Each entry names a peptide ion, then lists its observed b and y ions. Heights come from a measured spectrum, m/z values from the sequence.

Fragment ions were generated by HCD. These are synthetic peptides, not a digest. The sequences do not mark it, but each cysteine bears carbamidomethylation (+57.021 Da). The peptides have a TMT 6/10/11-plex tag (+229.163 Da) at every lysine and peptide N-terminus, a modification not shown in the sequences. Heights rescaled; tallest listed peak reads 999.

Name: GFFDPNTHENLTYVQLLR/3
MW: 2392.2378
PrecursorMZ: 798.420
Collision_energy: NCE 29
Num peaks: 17
175.119 154 y1
573.282 77 b8^2
637.804 154 b9^2
693.380 154 y11^2
694.825 154 b10^2
696.355 999 b4
751.367 77 b11^2
791.477 154 y6
793.408 154 b5
849.452 461 y14^2
892.525 230 y7
907.451 77 b6
1005.609 77 y8
1008.499 154 b7
1119.652 461 y9
1248.695 230 y10
1385.754 77 y11

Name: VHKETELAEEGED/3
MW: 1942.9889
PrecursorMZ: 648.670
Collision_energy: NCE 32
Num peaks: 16
134.045 310 y1
263.087 90 y2
320.109 100 y3
329.239 160 b1
412.281 50 b3^2
449.151 60 y4
466.298 40 b2
476.803 150 b4^2
527.326 110 b5^2
591.848 999 b6^2
648.390 969 b7^2
683.908 929 b8^2
748.430 789 b9^2
812.951 320 b10^2
841.462 280 b11^2
905.983 20 b12^2

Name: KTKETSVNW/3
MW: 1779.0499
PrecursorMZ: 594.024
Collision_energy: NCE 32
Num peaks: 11
205.097 250 y1
294.218 58 b1^2
319.140 231 y2
523.370 38 b3^2
587.428 38 b1
587.892 154 b4^2
638.416 154 b5^2
681.932 634 b6^2
731.466 557 b7^2
788.487 999 b8^2
1193.636 19 y8

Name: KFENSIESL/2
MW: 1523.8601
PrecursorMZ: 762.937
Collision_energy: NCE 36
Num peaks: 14
132.102 90 y1
219.134 110 y2
348.177 10 y3
489.295 370 b4^2
532.811 999 b5^2
587.428 10 b1
589.353 410 b6^2
653.874 649 b7^2
697.390 180 b8^2
863.539 20 b3
977.582 60 b4
1064.614 70 b5
1177.698 20 b6
1306.741 20 b7